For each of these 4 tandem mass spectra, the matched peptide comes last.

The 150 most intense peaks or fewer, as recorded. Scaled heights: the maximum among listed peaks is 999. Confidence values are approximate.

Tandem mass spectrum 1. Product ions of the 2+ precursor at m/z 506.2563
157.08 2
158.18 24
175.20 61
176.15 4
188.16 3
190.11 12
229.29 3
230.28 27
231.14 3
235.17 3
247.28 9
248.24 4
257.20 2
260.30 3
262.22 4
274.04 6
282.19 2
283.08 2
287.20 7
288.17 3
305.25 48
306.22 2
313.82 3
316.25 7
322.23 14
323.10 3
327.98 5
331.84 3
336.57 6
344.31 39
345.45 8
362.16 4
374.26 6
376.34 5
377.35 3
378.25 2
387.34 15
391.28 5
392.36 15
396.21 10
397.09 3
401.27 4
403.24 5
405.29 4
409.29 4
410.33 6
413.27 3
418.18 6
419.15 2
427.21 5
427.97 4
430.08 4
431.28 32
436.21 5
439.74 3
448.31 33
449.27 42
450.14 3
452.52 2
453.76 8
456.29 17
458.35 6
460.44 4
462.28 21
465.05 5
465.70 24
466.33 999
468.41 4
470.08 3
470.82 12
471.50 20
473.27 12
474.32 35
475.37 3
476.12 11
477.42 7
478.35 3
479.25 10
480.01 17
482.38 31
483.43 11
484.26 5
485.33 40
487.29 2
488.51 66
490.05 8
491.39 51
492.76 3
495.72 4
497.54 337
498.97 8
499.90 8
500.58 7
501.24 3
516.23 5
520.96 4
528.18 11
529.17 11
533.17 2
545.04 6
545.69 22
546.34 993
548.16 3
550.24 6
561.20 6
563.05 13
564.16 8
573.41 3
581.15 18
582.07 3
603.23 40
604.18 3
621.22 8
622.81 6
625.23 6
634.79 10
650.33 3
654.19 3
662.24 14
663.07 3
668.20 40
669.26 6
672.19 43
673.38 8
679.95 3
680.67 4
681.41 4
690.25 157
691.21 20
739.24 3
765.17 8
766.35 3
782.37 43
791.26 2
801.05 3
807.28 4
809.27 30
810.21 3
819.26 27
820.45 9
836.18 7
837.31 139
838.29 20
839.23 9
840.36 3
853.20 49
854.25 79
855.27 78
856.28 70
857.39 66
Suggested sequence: [TMT6plex]-NSDGSFR
Confidence in the match: 0.99
Modified residues: a TMT 6/10/11-plex tag on the N-terminus | Protein: Plasma membrane calcium-transporting ATPase 1 (Atp2b1, G5E829) | Position in protein: 591-597 | Residues the ladder does not order: none
Ion assignments: 175.20 is y1 +R; 466.33 is y4 +GSF; 668.20 is y6 +SD; 344.31 is b1 +[TMT6plex]-N; 431.28 is b2 +S; 546.34 is b3 +D; 603.23 is b4 +G; 690.25 is b5 +S; 837.31 is b6 +F; 158.18 is y1-NH3; 305.25 is y2-NH3; 448.31 is y4-H2O; 449.27 is y4-NH3; 497.54 is p-H2O++; 450.14 is y4-NH3 isotope; 604.18 is b4 isotope; 669.26 is y6 isotope; 691.21 is b5 isotope; 838.29 is b6 isotope

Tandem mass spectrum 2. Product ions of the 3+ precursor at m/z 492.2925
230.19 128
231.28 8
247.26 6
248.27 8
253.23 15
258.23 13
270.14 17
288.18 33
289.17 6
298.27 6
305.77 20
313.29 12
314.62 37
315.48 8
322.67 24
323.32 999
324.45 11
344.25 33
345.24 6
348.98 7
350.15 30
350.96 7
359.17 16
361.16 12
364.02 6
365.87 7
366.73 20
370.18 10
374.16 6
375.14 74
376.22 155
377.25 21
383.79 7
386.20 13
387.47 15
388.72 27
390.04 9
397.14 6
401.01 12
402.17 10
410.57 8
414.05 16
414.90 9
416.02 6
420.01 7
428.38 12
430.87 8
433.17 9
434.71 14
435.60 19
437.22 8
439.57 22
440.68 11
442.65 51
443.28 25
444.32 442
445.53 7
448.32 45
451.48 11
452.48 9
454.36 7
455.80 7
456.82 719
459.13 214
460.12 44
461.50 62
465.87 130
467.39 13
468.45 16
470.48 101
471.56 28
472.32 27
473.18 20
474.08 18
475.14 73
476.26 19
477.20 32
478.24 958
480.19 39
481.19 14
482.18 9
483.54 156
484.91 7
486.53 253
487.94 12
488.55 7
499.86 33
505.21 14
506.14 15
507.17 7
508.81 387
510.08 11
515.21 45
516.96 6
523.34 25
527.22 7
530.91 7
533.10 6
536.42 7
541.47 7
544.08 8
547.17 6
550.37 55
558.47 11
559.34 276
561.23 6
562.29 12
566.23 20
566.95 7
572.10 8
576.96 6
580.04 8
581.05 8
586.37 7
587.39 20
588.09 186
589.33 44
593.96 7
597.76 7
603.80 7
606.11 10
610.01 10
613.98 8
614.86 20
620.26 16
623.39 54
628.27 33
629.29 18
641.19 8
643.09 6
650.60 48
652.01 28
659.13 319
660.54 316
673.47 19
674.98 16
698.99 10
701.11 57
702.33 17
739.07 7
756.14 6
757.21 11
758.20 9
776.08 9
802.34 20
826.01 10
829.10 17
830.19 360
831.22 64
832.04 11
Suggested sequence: [TMT6plex]-NDELELRK[TMT6plex]
Confidence in the match: 0.99
Modified residues: a TMT 6/10/11-plex tag on the N-terminus and a TMT 6/10/11-plex tag on K8 | Protein: E3 ubiquitin-protein ligase SH3RF3 (Sh3rf3, Q8C120) | Position in protein: 474-481 | Residues the ladder does not order: L6-R7
Ion assignments: 376.22 is y1 +K[TMT6plex]; 323.32 is y3++ +LR; 444.32 is y5++ +LE; 508.81 is y6++ +E; 566.23 is y7++ +D; 344.25 is b1 +[TMT6plex]-N; 459.13 is b2 +D; 230.19 is b2++; 588.09 is b3 +E; 701.11 is b4 +L; 830.19 is b5 +E; 550.37 is b7++ +LR; 515.21 is y2-NH3; 486.53 is p-H2O+++; 377.25 is y1 isotope; 460.12 is b2 isotope; 831.22 is b5 isotope

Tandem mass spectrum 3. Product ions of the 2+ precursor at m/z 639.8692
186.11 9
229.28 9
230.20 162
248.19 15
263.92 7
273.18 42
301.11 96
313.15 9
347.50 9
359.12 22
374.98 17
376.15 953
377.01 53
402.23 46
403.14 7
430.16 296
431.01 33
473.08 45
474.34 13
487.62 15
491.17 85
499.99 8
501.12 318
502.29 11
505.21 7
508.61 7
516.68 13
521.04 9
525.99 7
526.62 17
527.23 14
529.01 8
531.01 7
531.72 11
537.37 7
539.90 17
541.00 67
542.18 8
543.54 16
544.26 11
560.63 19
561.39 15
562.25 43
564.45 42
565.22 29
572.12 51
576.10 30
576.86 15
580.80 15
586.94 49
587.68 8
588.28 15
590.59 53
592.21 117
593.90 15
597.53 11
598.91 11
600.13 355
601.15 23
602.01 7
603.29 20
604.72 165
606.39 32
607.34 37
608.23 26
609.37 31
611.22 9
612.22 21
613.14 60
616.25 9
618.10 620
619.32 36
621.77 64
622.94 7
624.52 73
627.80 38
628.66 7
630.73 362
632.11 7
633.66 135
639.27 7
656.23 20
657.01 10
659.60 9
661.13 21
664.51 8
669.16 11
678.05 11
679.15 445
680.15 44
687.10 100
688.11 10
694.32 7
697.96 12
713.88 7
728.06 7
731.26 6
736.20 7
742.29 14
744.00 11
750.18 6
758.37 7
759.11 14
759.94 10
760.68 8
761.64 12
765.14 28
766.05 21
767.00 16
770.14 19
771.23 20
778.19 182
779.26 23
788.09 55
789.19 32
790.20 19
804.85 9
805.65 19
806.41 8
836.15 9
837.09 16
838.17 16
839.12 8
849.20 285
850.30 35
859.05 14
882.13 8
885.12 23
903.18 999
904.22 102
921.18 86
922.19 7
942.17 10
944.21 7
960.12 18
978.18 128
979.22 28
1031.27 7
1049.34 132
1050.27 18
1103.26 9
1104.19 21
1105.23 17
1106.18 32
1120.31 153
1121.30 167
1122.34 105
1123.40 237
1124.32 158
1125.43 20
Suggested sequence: [TMT6plex]-AEAVSTDK[TMT6plex]
Confidence in the match: 0.99
Modified residues: a TMT 6/10/11-plex tag on the N-terminus and a TMT 6/10/11-plex tag on K8 | Protein: RALY RNA binding protein-like (Ralyl, A0A0A6YXQ8) | Position in protein: 155-162 | Residues the ladder does not order: none
Ion assignments: 376.15 is y1 +K[TMT6plex]; 491.17 is y2 +D; 592.21 is y3 +T; 679.15 is y4 +S; 778.19 is y5 +V; 849.20 is y6 +A; 978.18 is y7 +E; 301.11 is b1 +[TMT6plex]-A; 430.16 is b2 +E; 501.12 is b3 +A; 600.13 is b4 +V; 687.10 is b5 +S; 788.09 is b6 +T; 903.18 is b7 +D; 359.12 is y1-NH3; 661.13 is y4-H2O; 885.12 is b7-H2O; 273.18 is a1; 402.23 is a2; 572.12 is a4; 630.73 is p-H2O++; 377.01 is y1 isotope; 431.01 is b2 isotope; 502.29 is b3 isotope; 601.15 is b4 isotope; 680.15 is y4 isotope; 688.11 is b5 isotope; 779.26 is y5 isotope; 789.19 is b6 isotope; 850.30 is y6 isotope; 904.22 is b7 isotope; 979.22 is y7 isotope

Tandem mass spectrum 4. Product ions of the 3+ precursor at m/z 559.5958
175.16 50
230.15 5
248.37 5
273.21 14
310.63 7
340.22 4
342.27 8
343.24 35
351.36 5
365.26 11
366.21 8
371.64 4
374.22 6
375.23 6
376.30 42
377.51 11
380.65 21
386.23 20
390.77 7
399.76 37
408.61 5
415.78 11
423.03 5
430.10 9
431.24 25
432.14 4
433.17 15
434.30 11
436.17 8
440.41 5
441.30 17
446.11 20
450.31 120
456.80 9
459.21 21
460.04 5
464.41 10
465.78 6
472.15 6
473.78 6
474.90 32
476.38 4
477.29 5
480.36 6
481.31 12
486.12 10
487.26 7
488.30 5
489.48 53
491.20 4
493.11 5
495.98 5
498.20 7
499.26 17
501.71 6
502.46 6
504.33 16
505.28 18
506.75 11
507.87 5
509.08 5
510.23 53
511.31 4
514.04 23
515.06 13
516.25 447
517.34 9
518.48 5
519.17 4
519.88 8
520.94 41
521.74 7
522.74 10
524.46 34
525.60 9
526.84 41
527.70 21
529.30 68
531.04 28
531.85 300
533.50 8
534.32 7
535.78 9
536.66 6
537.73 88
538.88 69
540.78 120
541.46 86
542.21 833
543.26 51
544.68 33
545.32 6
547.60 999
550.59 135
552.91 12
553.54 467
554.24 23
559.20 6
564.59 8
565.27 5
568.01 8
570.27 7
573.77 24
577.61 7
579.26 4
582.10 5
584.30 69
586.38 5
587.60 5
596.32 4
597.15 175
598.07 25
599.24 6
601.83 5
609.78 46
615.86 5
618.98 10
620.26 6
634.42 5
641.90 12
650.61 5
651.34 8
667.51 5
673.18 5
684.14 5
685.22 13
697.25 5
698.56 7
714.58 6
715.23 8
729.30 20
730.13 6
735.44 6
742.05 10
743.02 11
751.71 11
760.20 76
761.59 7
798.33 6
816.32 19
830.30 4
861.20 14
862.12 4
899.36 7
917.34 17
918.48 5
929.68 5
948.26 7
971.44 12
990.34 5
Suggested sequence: [TMT6plex]-ETAPTSTYSS[Phospho]PAR
Confidence in the match: 0.98
Modified residues: a TMT 6/10/11-plex tag on the N-terminus and phosphorylation on S10 | Protein: Heat shock 70 kDa protein 12A (Hspa12a, Q8K0U4) | Position in protein: 15-27 | Residues the ladder does not order: E1-A3, P4-T5, P11-A12
Ion assignments: 175.16 is y1 +R; 343.24 is y3 +PA; 510.23 is y4 +S[Phospho]; 597.15 is y5 +S; 760.20 is y6 +Y; 380.65 is y6++; 431.24 is y7++ +T; 474.90 is y8++ +S; 573.77 is y10++ +PT; 459.21 is b7++; 540.78 is b8++ +Y; 584.30 is b9++ +S; 516.25 is y9-H2O++; 399.76 is b6-H2O++; 450.31 is b7-H2O++; 531.85 is b8-H2O++; 553.54 is p-H2O+++; 511.31 is y4 isotope; 598.07 is y5 isotope

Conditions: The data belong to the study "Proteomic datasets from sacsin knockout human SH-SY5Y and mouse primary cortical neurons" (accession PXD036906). organism=Mus musculus. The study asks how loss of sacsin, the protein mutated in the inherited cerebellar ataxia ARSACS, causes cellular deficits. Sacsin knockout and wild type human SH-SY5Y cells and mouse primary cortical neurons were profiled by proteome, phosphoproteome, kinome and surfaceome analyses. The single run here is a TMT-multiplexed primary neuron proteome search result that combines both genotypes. The digestion used trypsin. Tandem mass spectra were obtained by CID. MS2 resolution: low (0.5 m/z tolerance).